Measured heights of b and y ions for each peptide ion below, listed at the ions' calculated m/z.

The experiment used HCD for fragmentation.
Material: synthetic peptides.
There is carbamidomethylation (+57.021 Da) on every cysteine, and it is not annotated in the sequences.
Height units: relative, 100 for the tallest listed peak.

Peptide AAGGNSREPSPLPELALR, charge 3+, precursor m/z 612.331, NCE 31
-----
143.081 : 15 "b2"
175.119 : 5 "y1"
200.103 : 2 "b3"
349.713 : 38 "y6^2"
359.240 : 3 "y3"
372.175 : 1 "b8^2"
420.702 : 1 "b9^2"
454.782 : 2 "y8^2"
464.218 : 3 "b10^2"
472.324 : 15 "y4"
512.744 : 9 "b11^2"
569.286 : 2 "b12^2"
601.367 : 9 "y5"
614.300 : 1 "b7"
689.396 : 2 "y12^2"
698.420 : 100 "y6"
732.912 : 5 "y13^2"
743.343 : 5 "b8"
789.934 : 5 "y14^2"
811.504 : 4 "y7"
818.444 : 7 "y15^2"
846.955 : 58 "y16^2"
882.474 : 6 "y17^2"
908.556 : 13 "y8"
927.428 : 18 "b10"
1092.641 : 2 "y10"
1137.565 : 8 "b12"
-----

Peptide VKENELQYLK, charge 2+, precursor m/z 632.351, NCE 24
-----
147.113 : 13 "y1"
228.171 : 27 "b2"
260.197 : 9 "y2"
357.213 : 9 "b3"
423.260 : 10 "y3"
471.256 : 1 "b4"
502.756 : 3 "b8^2"
551.319 : 8 "y4"
582.817 : 69 "y9^2"
600.299 : 5 "b5"
664.403 : 12 "y5"
713.383 : 4 "b6"
793.445 : 6 "y6"
841.441 : 9 "b7"
907.488 : 26 "y7"
1004.505 : 11 "b8"
1036.531 : 100 "y8"
1117.589 : 14 "b9"
1164.626 : 3 "y9"
-----

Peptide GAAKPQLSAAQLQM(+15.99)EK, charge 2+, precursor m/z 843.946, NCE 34
-----
129.066 : 17 "b2"
147.113 : 17 "y1"
200.103 : 19 "b3"
276.155 : 9 "y2"
328.198 : 11 "b4"
423.191 : 30 "y3"
425.251 : 9 "b5"
512.283 : 5 "b11^2"
551.249 : 19 "y4"
553.309 : 6 "b6"
568.825 : 5 "b12^2"
664.333 : 23 "y5"
666.393 : 9 "b7"
680.350 : 12 "y12^2"
744.398 : 11 "y13^2"
753.425 : 6 "b8"
779.917 : 5 "y14^2"
792.392 : 12 "y6"
824.462 : 11 "b9"
863.429 : 19 "y7"
895.500 : 9 "b10"
934.466 : 19 "y8"
1021.498 : 39 "y9"
1023.558 : 12 "b11"
1134.582 : 20 "y10"
1136.642 : 6 "b12"
1262.641 : 8 "y11"
1264.701 : 8 "b13"
1359.694 : 100 "y12"
-----

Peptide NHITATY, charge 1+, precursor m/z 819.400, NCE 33
-----
252.109 : 100 "b2"
365.193 : 58 "b3"
466.241 : 13 "b4"
537.278 : 9 "b5"
638.326 : 4 "b6"
-----